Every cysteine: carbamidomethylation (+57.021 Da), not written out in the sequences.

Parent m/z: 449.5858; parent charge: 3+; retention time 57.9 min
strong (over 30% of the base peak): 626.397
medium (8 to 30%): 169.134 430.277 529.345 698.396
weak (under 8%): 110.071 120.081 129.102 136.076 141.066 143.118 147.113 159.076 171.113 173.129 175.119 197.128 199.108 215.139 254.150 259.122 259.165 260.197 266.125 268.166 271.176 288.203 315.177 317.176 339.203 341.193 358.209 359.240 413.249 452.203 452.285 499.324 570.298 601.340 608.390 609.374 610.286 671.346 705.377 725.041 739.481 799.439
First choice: HLGPQSIDPAAIK [70%]; alternatively GTCLRELEKIK [5%]
Another sequence also explains some of the peaks.
Observed mass: 1345.736 Da
Matched peaks, taking the likeliest candidate:
y1-H2O: 129.102
imm(H): 110.071
y1: 147.113
y2: 260.197
y5: 499.324

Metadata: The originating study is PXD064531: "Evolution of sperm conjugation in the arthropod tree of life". The digestion used trypsin. Instrument: Orbitrap Fusion Lumos.